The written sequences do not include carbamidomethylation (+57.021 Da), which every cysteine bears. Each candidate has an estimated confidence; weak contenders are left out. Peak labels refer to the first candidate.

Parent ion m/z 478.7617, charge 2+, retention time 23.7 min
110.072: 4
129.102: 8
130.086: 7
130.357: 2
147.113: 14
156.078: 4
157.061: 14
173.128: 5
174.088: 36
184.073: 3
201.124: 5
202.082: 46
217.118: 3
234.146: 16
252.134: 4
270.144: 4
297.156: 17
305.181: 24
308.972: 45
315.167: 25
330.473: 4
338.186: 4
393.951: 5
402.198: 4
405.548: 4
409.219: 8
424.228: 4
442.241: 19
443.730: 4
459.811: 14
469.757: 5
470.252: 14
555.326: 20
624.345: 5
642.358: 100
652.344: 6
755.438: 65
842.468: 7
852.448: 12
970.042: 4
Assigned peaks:
immonium H 110.07
y1-H2O 129.10
y1-NH3 130.09
y1 147.11
internal SL-CO 173.13
a2 174.09
b2-H2O 184.07
internal SL 201.12
b2 202.08
y2-NH3 217.12
y2 234.15
b3-H2O 297.16
y3 305.18
b3 315.17
b4 402.20
internal SLHA 409.22
y4-H2O 424.23
y4 442.24
precursor-H2O(2+) 469.76
precursor-NH3(2+) 470.25
y5 555.33
y6-H2O 624.35
y6 642.36
b6 652.34
y7 755.44
y8 842.47
Matches: {"NSLSLHASK": "99%"}
PTMs: none
Elemental formula: C40H69N13O14
Matched intensity: 79%
Bonds covered: 8 of 8
From protein: Conserved oligomeric Golgi complex subunit 6 (COG6, Q9Y2V7)

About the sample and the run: The sample is from Homo sapiens. Method used for fragmentation: HCD.